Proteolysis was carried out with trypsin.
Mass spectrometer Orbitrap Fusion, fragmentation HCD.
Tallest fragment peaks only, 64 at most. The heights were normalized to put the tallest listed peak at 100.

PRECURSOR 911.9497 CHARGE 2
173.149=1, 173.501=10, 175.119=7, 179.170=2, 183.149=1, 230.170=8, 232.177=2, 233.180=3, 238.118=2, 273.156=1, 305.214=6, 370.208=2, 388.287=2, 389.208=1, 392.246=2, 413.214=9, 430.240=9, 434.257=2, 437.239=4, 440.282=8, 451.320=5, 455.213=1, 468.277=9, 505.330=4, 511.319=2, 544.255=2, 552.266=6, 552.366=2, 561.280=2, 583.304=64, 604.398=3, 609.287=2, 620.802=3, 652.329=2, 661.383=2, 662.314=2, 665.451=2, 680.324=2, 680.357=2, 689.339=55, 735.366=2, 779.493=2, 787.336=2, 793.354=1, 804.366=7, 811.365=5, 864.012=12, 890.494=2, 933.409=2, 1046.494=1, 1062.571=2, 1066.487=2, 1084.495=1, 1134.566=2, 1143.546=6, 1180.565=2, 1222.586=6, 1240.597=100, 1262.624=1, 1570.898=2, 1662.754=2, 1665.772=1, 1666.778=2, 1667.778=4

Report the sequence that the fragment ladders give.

The uncharged mass of the precursor at m/z 911.9497 (2+) is 1821.885 Da.

Reading from the C-terminal end, the y series starts at water plus a proton (19.018):
y1 175.119: +156.101 = R
y? 430.240: +255.121 = a stretch of undetermined residues
y? 561.280: +131.040 = M
y? 689.339: +128.059 = maybe Q, or A + G; order not shown
y? 804.366: +115.027 = D
y? 933.409: +129.043 = E
y? 1046.494: +113.085 = L/I
y? 1143.546: +97.052 = P
y? 1240.597: +97.051 = P
Step from the last y ion to MH+: 582.30 = maybe D + Y, or M + M(+15.99), after taking off the terminal +304.21; order not shown

b ions in order from the N-terminus, measured from a proton (1.007):
b1 468.277: +467.270 = Y with the terminal +304.21
b2 583.304: +115.027 = D
b3 680.357: +97.053 = P
b5 890.494: +210.137 = maybe L/I + P; order not shown
b7 1134.566: +244.072 = maybe D + E, or M(+15.99) + P; order not shown
b? 1262.624: +128.058 = maybe Q, or A + G; order not shown

What the steps support is (tmtpro)-YDPPLED<gap 128.058>M<gap 255.121>R; they leave the rest open. Leu and Ile weigh the same, so both are written L.

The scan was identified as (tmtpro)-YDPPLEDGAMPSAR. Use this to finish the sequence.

GA weighs 128.059, for the gap of 128.058.
PSA weighs 255.122, for the gap of 255.121.
Calculated mass 1821.889 Da; observed 1821.885 Da.

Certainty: confident, 99%
Matched peaks:
ion	m/z
y1	175.12
whole tag	305.21
y4-NH3	413.21
y4	430.24
internal PPLE	437.24
a1	440.28
internal PLED	455.21
b1	468.28
y5-NH3	544.26
internal PPLED	552.27
y5	561.28
b2	583.30
internal PPLEDG	609.29
y12++	620.80
b3	680.36
y7	689.34
y8-NH3	787.34
y8	804.37
b5	890.49
y9	933.41
y10	1046.49
b7	1134.57
y11	1143.55
y12-H2O	1222.59
y12	1240.60
b9	1262.62